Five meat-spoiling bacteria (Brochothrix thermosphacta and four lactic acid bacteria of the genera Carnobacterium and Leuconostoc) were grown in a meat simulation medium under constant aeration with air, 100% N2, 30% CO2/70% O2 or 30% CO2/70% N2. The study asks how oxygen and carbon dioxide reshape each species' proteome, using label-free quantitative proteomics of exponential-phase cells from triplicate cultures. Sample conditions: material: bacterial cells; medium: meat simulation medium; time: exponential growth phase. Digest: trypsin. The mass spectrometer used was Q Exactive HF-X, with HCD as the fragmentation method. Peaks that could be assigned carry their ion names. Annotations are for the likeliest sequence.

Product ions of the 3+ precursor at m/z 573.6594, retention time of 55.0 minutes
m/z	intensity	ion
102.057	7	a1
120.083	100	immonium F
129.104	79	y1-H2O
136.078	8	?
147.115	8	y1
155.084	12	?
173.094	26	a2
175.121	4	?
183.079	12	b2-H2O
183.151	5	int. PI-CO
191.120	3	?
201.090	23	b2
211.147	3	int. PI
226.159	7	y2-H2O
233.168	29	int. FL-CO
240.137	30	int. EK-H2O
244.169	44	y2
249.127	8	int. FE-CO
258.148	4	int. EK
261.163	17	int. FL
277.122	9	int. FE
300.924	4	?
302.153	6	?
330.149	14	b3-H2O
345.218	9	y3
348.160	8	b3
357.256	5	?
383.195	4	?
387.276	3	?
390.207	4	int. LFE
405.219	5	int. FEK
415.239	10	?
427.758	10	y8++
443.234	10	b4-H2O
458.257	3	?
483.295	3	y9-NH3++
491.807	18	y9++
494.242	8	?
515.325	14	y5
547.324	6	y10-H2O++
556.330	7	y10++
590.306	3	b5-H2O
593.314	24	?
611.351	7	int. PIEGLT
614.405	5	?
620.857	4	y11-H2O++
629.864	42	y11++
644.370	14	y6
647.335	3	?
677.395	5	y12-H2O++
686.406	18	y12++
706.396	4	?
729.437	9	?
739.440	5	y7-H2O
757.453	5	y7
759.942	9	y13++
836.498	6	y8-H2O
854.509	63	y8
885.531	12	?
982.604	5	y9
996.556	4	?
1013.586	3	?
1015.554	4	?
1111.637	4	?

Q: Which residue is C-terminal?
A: That is lysine (K).

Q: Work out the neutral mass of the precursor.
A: The m/z less the proton mass (1.00728), all multiplied by 3, is 1717.956 Da.

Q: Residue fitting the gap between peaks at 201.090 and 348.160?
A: The two peaks differ by 147.070; this matches phenylalanine (F), residue mass 147.068.

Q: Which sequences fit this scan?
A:
#1 EAFLFEKPIEGLTPK (prob. 99%)